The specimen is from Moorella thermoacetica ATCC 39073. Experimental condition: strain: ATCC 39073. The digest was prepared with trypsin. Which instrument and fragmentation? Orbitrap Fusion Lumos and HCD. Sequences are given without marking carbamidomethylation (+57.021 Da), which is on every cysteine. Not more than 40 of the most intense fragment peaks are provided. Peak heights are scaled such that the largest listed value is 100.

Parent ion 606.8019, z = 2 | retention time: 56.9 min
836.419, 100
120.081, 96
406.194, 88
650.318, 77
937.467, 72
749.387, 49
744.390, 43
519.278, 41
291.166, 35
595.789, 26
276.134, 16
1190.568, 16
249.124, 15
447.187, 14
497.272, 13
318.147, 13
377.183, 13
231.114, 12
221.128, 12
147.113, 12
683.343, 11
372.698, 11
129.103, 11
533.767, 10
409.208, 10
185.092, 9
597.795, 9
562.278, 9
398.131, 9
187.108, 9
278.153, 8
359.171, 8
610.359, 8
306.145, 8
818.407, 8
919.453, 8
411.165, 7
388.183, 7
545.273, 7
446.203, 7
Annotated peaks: 120.081: F immonium; 129.103: y1-18; 147.113: y1; 187.108: int SV; 221.128: int FT-28; 231.114: int FT-18; 249.124: int FT; 276.134: b3; 291.166: y3; 306.145: int GFT; 318.147: int SVM; 359.171: b4-18; 377.183: b4; 388.183: y4-18; 406.194: y4; 446.203: b5-18; 519.278: y5; 533.767: y10-18(2+); 545.273: b6-18; 562.278: y11-18(2+); 597.795: p-18(2+); 650.318: y6; 749.387: y7; 818.407: y8-18; 836.419: y8; 919.453: y9-18; 937.467: y9
Possible sequences:
1. AGFTSVMIDGSK (secure)
Formula: C52H85N13O18S
Calculated mass: 1211.5856 Da
Cleavages seen: 8 of 11
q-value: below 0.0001
Precursor neutral mass: 1211.589 Da
Order not shown by the fragments: A1-F3, G10-S11